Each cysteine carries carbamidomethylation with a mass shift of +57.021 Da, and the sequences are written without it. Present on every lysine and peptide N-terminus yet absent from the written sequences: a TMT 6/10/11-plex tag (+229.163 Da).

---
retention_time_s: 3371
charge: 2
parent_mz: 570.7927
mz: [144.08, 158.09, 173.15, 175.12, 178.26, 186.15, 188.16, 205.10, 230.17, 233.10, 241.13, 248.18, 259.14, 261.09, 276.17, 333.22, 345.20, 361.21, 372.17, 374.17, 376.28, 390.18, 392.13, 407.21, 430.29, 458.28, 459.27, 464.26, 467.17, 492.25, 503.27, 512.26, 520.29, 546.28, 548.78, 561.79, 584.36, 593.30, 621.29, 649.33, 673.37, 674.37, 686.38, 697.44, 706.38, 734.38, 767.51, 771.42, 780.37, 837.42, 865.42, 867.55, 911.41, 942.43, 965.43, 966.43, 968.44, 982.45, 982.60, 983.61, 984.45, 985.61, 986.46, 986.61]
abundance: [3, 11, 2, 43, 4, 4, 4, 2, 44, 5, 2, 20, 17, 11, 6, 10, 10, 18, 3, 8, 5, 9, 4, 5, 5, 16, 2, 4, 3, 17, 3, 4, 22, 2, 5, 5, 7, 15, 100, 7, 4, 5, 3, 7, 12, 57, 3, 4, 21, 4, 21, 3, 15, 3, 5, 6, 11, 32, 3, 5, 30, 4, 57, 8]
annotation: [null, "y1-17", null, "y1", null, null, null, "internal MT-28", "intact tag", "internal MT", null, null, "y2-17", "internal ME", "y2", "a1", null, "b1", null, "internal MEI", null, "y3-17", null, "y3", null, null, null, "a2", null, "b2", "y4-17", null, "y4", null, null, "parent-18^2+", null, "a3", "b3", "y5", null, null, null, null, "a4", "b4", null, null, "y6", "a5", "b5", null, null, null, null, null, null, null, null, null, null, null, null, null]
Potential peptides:
1) MMEIMTR (confidence 0.99)
PTMs: only the fixed ones
Calculated mass: 1139.5704 Da
Precursor mass error: +0.4 ppm
Share of listed intensity explained: 60%
Observed mass: 1139.571 Da

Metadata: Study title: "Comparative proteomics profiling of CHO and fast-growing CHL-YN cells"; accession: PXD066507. Sample species: Cricetulus griseus. Recorded for this sample: tmt channels: CHO-K1-IgG cells, CHL-YN-IgG cells, lung tissue (triplicates); fraction: 12. Protease: trypsin. The spectra come from Orbitrap Fusion Lumos, and fragmentation was by HCD.